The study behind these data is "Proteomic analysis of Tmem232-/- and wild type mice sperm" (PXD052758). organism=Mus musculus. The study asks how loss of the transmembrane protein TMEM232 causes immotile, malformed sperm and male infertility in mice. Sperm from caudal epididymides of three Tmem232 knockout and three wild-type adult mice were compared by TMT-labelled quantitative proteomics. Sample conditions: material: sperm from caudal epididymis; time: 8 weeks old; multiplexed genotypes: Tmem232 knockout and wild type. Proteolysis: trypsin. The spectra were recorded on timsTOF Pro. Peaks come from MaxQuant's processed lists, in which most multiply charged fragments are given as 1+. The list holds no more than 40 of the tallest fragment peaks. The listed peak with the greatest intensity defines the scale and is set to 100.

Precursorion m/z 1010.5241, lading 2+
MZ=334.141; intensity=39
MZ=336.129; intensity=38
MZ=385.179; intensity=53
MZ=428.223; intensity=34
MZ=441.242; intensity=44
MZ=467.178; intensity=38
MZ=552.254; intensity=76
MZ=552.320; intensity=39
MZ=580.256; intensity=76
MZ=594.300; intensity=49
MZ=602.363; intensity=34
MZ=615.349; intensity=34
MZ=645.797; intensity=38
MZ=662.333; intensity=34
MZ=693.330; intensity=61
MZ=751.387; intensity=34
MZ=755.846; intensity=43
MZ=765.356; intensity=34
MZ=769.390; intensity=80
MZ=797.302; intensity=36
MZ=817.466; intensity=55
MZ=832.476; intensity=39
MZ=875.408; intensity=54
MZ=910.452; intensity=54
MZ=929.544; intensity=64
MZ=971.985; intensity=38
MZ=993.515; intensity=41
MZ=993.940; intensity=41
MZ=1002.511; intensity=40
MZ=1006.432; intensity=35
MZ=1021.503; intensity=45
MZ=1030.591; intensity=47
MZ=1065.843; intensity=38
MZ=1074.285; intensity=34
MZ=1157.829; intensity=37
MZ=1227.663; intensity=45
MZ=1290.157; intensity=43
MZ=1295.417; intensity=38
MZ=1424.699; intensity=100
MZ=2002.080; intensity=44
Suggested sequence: AIAGQGVDYDTIVDVLTNR [90%]
Mass error: +3.1 ppm | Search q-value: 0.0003 | Source protein: Annexin A9 (Anxa9, Q9JHQ0) | Measured neutral mass: 2019.034 Da | Order not fixed by the main ion series: A1-Q5, G6-D10, I12-D14, V15-R19
Ions assigned:
- b5, 441.242
- y5, 602.363
- y8, 929.544
- y9, 1030.591